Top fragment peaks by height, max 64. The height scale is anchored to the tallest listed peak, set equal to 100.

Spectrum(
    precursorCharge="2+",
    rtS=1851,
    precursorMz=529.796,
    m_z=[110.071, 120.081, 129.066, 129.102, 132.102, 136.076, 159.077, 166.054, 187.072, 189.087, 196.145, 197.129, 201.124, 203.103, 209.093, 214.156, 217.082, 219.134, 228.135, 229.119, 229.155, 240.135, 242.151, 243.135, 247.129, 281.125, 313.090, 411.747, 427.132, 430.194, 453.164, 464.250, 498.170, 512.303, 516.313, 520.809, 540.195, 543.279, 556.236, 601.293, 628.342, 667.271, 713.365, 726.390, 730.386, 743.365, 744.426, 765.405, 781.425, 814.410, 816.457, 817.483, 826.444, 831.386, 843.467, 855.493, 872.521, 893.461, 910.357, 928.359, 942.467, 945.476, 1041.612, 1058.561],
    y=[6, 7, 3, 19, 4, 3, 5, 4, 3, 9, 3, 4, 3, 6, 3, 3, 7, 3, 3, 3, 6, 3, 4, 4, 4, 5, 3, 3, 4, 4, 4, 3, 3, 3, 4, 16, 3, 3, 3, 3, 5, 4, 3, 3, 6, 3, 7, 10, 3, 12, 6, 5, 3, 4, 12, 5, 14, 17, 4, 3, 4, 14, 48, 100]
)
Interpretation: GEKDLKQQL (prob. 0.90)
Protein's organism: Homo sapiens
Neutral mass: 1057.577 Da
Ion assignments:
y1 132.102
a2 159.077
b2 187.072
y2-H2O 242.151
y2-NH3 243.135
b4 430.194
b8^2 464.250
y4 516.313
b5 543.279
y6 744.426
b7-H2O 781.425
y7-NH3 855.493
y7 872.521
Apparently also in the isolation window: SEIERQAQV, charge 2, m/z 530.28; its peaks: b2 217.082, y6 730.386, b6 743.365, b7 814.410, y7 843.467, b8 942.467

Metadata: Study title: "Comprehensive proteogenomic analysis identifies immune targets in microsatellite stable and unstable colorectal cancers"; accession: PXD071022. The sample was prepared from Homo sapiens. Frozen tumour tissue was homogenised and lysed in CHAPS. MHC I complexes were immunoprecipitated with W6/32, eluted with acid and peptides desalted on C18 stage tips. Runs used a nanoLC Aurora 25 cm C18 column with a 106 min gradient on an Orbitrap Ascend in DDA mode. Conditions of this sample: material: primary tumor tissue (large intestine); clinical group: colorectal adenocarcinoma; extract: HLA class I peptides (W6/32 immunoprecipitation). The experiment did not involve protease digestion of the sample. Data were collected on Orbitrap Ascend.